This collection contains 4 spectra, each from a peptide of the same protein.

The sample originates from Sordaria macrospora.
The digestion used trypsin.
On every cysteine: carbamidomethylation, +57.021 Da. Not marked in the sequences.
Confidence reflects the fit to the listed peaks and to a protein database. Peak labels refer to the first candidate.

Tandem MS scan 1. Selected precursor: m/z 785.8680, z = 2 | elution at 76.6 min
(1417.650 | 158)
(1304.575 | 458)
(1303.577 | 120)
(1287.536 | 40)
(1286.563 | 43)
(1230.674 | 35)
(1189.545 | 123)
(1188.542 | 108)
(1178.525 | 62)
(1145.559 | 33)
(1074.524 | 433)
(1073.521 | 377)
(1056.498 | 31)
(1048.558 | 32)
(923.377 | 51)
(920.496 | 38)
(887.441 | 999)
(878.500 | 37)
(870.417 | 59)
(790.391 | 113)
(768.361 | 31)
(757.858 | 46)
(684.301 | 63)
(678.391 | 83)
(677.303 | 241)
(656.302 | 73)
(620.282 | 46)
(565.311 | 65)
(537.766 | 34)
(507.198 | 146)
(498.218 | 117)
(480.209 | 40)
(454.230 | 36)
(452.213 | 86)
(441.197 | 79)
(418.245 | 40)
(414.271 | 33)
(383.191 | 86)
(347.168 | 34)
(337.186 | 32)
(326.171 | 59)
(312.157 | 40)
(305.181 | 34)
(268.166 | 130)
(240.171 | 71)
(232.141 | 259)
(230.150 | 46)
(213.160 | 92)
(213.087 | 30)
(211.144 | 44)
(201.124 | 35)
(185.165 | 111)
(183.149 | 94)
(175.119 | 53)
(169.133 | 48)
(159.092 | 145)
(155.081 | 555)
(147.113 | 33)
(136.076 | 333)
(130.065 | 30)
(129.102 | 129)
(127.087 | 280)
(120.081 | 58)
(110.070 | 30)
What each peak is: 127.087: a2; 155.081: b2; 159.092: W immonium; 175.119: y1; 183.149: internal PL-CO; 211.144: internal PL; 232.141: y2; 240.171: a3; 268.166: b3; 326.171: internal PLN(+0.98); 347.168: y3; 383.191: b4; 441.197: internal PLN(+0.98)D; 480.209: b5-H2O; 498.218: b5; 507.198: y4; 620.282: y5; 656.302: a6; 677.303: y6; 684.301: b6; 790.391: y7; 870.417: y8-NH3; 887.441: y8; 1056.498: y9-NH3; 1073.521: y9; 1074.524: y9 M+1; 1188.542: y10; 1189.545: y10 M+1; 1286.563: y11-NH3; 1303.577: y11
Best match: GPLN(+0.98)DWPLGLCDGR
Estimated confidence: very high
Alternative assignments: none

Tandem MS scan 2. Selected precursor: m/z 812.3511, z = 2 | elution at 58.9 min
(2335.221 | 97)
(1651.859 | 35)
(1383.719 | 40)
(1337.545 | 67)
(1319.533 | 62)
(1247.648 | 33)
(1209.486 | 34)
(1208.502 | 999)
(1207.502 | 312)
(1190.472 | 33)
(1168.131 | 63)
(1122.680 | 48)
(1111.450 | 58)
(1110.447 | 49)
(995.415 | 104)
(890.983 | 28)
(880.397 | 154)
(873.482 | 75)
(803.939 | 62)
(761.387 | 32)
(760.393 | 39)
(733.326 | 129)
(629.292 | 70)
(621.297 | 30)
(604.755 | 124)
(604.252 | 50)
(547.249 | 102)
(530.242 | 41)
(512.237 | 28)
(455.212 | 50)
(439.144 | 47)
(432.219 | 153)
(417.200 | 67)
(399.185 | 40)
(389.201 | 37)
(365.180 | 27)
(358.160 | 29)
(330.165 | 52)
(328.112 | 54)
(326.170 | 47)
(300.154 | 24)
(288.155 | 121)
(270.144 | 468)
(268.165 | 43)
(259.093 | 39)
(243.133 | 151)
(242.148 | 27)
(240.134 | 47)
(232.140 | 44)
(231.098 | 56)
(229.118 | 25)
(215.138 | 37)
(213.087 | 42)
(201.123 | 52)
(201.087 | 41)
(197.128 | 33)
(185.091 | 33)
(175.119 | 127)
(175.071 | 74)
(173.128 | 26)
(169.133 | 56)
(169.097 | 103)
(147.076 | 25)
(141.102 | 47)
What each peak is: 147.076: a2; 175.071: b2; 175.119: y1; 270.144: b3-H2O; 288.155: b3; 328.112: internal PDD; 330.165: internal SLE; 389.201: a4; 399.185: b4-H2O; 417.200: b4; 432.219: y3; 455.212: internal LEPD; 547.249: y4; 604.252: y9^2+; 733.326: y5; 880.397: y6; 995.415: y7; 1110.447: y8; 1111.450: y8 M+1; 1190.472: y9-NH3; 1207.502: y9
Best match: SSLEPDDFWDQER
Estimated confidence: very high
Alternative assignments: none

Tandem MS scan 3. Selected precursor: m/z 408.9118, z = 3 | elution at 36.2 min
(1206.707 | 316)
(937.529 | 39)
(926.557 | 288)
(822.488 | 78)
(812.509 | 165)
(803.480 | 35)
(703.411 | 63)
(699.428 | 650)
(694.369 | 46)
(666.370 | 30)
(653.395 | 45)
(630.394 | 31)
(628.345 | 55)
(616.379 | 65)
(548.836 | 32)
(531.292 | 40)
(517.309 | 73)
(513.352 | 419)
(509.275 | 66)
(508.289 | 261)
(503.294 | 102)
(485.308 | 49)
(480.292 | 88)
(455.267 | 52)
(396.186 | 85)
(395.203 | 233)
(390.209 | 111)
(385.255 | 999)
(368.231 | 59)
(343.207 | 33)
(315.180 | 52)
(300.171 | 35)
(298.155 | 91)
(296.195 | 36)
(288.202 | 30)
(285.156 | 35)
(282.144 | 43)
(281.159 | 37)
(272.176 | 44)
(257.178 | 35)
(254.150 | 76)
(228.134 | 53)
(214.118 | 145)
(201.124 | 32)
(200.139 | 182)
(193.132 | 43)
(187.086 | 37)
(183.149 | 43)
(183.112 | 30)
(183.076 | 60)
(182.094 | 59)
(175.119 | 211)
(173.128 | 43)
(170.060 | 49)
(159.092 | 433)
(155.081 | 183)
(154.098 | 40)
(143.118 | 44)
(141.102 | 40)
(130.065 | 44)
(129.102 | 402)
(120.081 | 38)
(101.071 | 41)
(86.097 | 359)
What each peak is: 86.097: L/I immonium; 101.071: a1; 159.092: W immonium; 175.119: y1; 182.094: b2-H2O; 183.076: b2-NH3; 193.132: y3^2+; 200.139: internal NI-CO; 214.118: internal VN; 228.134: internal NI; 257.178: y4^2+; 272.176: internal IW-CO; 281.159: b3-H2O; 282.144: b3-NH3; 285.156: internal AVN; 288.202: y2; 300.171: internal IW; 315.180: internal WK; 368.231: y3-NH3; 385.255: y3; 395.203: b4-H2O; 396.186: b4-NH3; 455.267: y7-NH3^2+; 508.289: b5-H2O; 509.275: b5-NH3; 513.352: y4; 548.836: y9^2+; 694.369: b6-H2O; 699.428: y5; 812.509: y6; 926.557: y7; 937.529: b8
Best match: QAVNIWKPIR
Estimated confidence: very high
Alternative assignments: none

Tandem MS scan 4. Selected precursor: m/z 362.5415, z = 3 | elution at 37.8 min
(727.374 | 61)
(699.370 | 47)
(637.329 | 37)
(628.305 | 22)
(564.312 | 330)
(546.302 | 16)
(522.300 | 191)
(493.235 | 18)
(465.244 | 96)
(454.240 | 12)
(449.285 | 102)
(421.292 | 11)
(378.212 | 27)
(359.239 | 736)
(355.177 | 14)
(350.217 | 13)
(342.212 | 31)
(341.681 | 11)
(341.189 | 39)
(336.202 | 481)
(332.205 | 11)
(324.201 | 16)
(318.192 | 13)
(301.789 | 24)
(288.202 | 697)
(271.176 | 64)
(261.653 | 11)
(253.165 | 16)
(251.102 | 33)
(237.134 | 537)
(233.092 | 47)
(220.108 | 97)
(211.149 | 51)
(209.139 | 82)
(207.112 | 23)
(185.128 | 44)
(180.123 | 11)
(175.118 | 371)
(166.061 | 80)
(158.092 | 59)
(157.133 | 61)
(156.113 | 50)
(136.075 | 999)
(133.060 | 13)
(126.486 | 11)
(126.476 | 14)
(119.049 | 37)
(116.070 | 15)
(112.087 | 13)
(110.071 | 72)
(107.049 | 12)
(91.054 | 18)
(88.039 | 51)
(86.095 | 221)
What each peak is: 86.095: L/I immonium; 88.039: D immonium; 110.071: H immonium; 112.087: R-NH3 immonium; 136.075: Y immonium; 157.133: internal AL-CO; 158.092: y1-NH3; 175.118: y1; 180.123: y3^2+; 185.128: internal AL; 209.139: a2; 237.134: b2; 261.653: y4^2+; 271.176: y2-NH3; 288.202: y2; 318.192: b3-H2O; 336.202: b3; 342.212: y3-NH3; 350.217: internal HVL; 359.239: y3; 421.292: a4; 449.285: b4; 465.244: internal HVLD; 522.300: y4; 546.302: b5-H2O; 564.312: b5; 637.329: y5; 727.374: b6
Best match: VHVLDYALR
Estimated confidence: very high
Alternative assignments: none

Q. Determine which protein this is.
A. GA4 desaturase (SMACR_08858, A0A8S8ZFC6).

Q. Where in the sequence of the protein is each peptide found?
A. SSLEPDDFWDQER (101-113), VHVLDYALR (135-143), QAVNIWKPIR (196-205), GPLNDWPLGLCDGR (206-219).

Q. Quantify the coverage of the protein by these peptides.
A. Of 345 residues, they cover 46 (13%).